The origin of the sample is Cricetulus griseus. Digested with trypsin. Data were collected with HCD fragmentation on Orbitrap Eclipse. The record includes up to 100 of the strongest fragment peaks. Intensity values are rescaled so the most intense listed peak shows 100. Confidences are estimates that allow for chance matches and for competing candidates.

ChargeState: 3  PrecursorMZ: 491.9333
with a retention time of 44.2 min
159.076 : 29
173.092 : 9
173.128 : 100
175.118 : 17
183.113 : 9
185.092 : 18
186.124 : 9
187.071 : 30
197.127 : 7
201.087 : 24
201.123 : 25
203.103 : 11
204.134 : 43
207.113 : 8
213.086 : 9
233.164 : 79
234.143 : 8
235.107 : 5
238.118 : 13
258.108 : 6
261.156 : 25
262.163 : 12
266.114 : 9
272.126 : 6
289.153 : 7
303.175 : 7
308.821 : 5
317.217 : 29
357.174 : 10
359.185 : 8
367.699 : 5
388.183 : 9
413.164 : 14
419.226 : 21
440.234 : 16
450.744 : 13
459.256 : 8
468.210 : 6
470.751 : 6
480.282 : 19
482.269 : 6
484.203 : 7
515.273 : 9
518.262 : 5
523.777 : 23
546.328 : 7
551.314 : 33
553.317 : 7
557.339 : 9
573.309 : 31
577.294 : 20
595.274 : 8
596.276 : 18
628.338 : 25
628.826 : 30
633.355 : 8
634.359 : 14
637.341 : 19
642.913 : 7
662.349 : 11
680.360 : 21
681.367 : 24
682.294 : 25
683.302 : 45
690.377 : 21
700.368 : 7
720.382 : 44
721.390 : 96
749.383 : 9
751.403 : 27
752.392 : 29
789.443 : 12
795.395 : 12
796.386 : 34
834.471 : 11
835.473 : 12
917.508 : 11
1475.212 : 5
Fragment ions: y1 175.118; y2 303.175; y3 440.234; y4 577.294; y4(2+) 289.153; y5 690.377; y6 789.443; y7 917.508; y7(2+) 459.256; y8(2+) 523.777; y9(2+) 573.309; y10(2+) 637.341; b2 201.123; y7-NH3(2+) 450.744; y10-H2O(2+) 628.338; y10-NH3(2+) 628.826; b2-H2O 183.113; a2 173.128; int(QVE) 357.174
Leading candidate: SLQVEQVLHHQR
Reliability: 99%
Mods: none
Formula: C63H104N22O19
Calculated mass: 1472.7848 Da
Precursor mass error: -4.6 ppm
Matched intensity: 28%
Bond coverage: 10 of 11
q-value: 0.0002
Protein match: Spermidine synthase (Srm, A0A8C2M5T6)
Position in protein: 34-45
Measured neutral mass: 1472.778 Da
Specificity: one end was not made by the enzyme